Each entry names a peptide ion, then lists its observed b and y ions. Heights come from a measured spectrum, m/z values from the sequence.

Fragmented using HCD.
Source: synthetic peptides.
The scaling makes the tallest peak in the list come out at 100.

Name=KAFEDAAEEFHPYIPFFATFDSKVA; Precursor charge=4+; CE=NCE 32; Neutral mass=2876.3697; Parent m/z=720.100
mass/charge,Abund,label
189.123,8,y(2)
200.139,3,b(2)
317.218,7,y(3)
333.676,8,y(6) 2+
347.208,3,b(3)
384.200,7,y(7) 2+
404.250,14,y(4)
476.250,3,b(4)
519.277,24,y(5)
591.277,4,b(5)
638.286,15,b(11) 2+
662.314,3,b(6)
666.346,21,y(6)
686.812,5,b(12) 2+
733.352,3,b(7)
738.018,1,b(19) 3+
767.393,18,y(7)
768.344,39,b(13) 2+
824.886,100,b(14) 2+
825.383,89,b(21) 3+
838.430,10,y(8)
862.394,2,b(8)
873.412,6,b(15) 2+
946.946,41,b(16) 2+
985.499,3,y(9)
991.437,3,b(9)
1020.481,9,b(17) 2+
1055.999,5,b(18) 2+
1138.505,4,b(10)
1275.564,6,b(11)

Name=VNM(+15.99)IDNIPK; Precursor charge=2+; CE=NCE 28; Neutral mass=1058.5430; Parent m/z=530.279
mass/charge,Abund,label
147.113,40,y(1)
214.119,25,b(2)
244.166,100,y(2)
357.250,6,y(3)
361.154,14,b(3)
423.723,15,y(7) 2+
471.293,10,y(4)
480.745,29,y(8) 2+
586.320,36,y(5)
699.404,46,y(6)
816.392,6,b(7)
846.439,56,y(7)
960.482,21,y(8)

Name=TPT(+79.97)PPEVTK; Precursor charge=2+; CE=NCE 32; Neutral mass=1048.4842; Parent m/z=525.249
mass/charge,Abund,label
147.113,12,y(1)
199.108,35,b(2)
248.160,11,y(2)
287.166,2,y(5) 2+
335.692,16,y(6) 2+
347.229,7,y(3)
380.122,17,b(3)
474.726,53,y(8) 2+
573.324,31,y(5)
670.377,100,y(6)
703.270,3,b(6)
802.338,3,b(7)
851.391,3,y(7)
948.444,1,y(8)

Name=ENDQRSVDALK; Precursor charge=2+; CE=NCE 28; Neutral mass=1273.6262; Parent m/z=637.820
mass/charge,Abund,label
147.113,91,y(1)
244.093,3,b(2)
260.197,31,y(2)
331.234,91,y(3)
359.120,4,b(3)
446.261,13,y(4)
458.764,100,y(8) 2+
472.707,14,b(8) 2+
508.226,25,b(9) 2+
516.278,8,y(9) 2+
545.329,2,y(5)
564.768,8,b(10) 2+
573.299,32,y(10) 2+
632.361,6,y(6)
643.279,4,b(5)
730.311,2,b(6)
788.462,2,y(7)
829.380,6,b(7)
916.521,4,y(8)
944.407,62,b(8)
1015.444,44,b(9)
1031.548,2,y(9)
1128.528,58,b(10)

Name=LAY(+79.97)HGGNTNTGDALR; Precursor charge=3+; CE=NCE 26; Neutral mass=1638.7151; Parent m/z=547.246
mass/charge,Abund,label
175.119,7,y(1)
185.128,5,b(2)
288.203,3,y(2)
316.672,7,y(6) 2+
359.240,20,y(3)
397.155,12,b(7) 2+
447.679,15,b(8) 2+
474.267,20,y(4)
504.700,26,b(9) 2+
531.289,100,y(5)
538.260,15,y(11) 2+
555.224,24,b(10) 2+
632.336,64,y(6)
679.260,5,b(6)
728.304,15,y(13) 2+
746.379,21,y(7)
763.823,22,y(14) 2+
793.303,19,b(7)
894.351,5,b(8)
1008.393,8,b(9)

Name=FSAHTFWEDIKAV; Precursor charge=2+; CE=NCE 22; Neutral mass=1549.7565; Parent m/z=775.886
mass/charge,Abund,label
189.123,4,y(2)
317.218,25,y(3)
430.302,28,y(4)
443.204,10,b(4)
544.251,11,b(5)
561.238,5,b(9) 2+
623.317,12,y(10) 2+
658.835,12,y(11) 2+
674.372,5,y(6)
681.828,27,b(11) 2+
691.320,9,b(6)
717.346,100,b(12) 2+
860.451,6,y(7)
877.399,9,b(7)
1006.442,7,b(8)
1108.567,13,y(9)
1121.469,36,b(9)
1234.553,54,b(10)
1245.626,5,y(10)

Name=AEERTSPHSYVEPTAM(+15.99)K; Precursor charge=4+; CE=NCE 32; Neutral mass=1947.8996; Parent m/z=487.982
mass/charge,Abund,label
147.113,13,y(1)
201.087,5,b(2)
282.147,40,y(5) 2+
294.148,14,y(2)
365.185,23,y(3)
386.844,3,b(10) 3+
454.715,40,b(8) 2+
466.233,28,y(4)
498.231,100,b(9) 2+
563.286,57,y(5)
579.762,82,b(10) 2+
629.297,60,b(11) 2+
674.310,20,b(6)
693.818,36,b(12) 2+
908.422,9,b(8)
995.454,3,b(9)

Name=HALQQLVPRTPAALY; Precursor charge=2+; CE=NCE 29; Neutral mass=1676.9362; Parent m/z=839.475
mass/charge,Abund,label
182.081,4,y(1)
209.103,100,b(2)
295.165,5,y(2)
322.187,26,b(3)
450.246,21,b(4)
534.292,6,y(5)
572.833,3,b(10) 2+
578.305,18,b(5)
635.340,1,y(6)
656.878,10,b(12) 2+
691.389,24,b(6)
692.396,35,b(13) 2+
748.938,30,b(14) 2+
790.457,44,b(7)
791.441,12,y(7)
888.494,82,y(8)
987.562,24,y(9)
1043.611,2,b(9)
1100.646,22,y(10)
1144.659,4,b(10)
1228.705,19,y(11)
1312.748,2,b(12)
1356.763,26,y(12)
1383.786,3,b(13)
1469.848,38,y(13)
1540.885,13,y(14)

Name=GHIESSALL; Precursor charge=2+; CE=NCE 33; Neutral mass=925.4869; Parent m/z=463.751
mass/charge,Abund,label
132.102,100,y(1)
195.088,55,b(2)
245.186,29,y(2)
308.172,52,b(3)
398.203,1,b(8) 2+
437.214,39,b(4)
524.246,24,b(5)
611.278,26,b(6)
682.315,84,b(7)
795.400,16,b(8)

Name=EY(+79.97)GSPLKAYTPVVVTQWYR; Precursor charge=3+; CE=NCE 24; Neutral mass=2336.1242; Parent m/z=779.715
mass/charge,Abund,label
175.119,4,y(1)
338.182,8,y(2)
377.188,7,y(5) 2+
476.256,5,y(7) 2+
517.133,8,b(4)
524.262,20,y(3)
574.317,100,y(9) 2+
595.760,19,b(10) 2+
624.840,6,y(10) 2+
644.286,15,b(11) 2+
652.320,30,y(4)
693.821,49,b(12) 2+
743.355,35,b(13) 2+
753.368,66,y(5)
792.889,16,b(14) 2+
805.938,6,y(13) 2+
852.436,75,y(6)
911.007,14,y(15) 2+
951.505,79,y(7)
1089.465,5,b(9)
1147.626,54,y(9)
1190.513,28,b(10)

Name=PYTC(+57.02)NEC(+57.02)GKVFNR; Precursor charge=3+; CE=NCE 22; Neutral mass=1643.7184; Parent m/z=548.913
mass/charge,Abund,label
261.123,14,b(2)
362.171,3,b(3)
436.230,3,y(3)
440.727,5,y(7) 2+
535.299,6,y(4)
562.269,4,y(9) 2+
605.255,2,b(10) 2+
642.285,10,y(10) 2+
692.808,100,y(11) 2+
720.415,2,y(6)
774.340,45,y(12) 2+
880.446,2,y(7)

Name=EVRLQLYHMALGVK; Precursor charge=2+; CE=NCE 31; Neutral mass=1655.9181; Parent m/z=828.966
mass/charge,Abund,label
147.113,15,y(1)
246.181,7,y(2)
303.203,29,y(3)
385.219,6,b(3)
416.287,26,y(4)
487.324,17,y(5)
520.288,64,b(8) 2+
585.808,49,b(9) 2+
618.364,15,y(6)
621.327,100,b(10) 2+
626.362,5,b(5)
677.869,30,b(11) 2+
706.379,97,b(12) 2+
739.446,8,b(6)
755.423,10,y(7)
755.914,25,b(13) 2+
764.445,41,y(13) 2+
902.509,29,b(7)
918.487,7,y(8)
1031.571,3,y(9)
1039.568,21,b(8)
1170.609,14,b(9)
1241.646,14,b(10)
1272.713,3,y(11)
1354.730,13,b(11)
1411.751,7,b(12)
1510.820,3,b(13)

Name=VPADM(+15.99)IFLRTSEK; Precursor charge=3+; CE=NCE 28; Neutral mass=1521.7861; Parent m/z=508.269
mass/charge,Abund,label
147.113,10,y(1)
197.128,10,b(2)
570.808,6,y(9) 2+
620.336,3,y(5)
628.321,23,y(10) 2+
663.840,74,y(11) 2+
712.366,100,y(12) 2+
733.420,3,y(6)
880.489,6,y(7)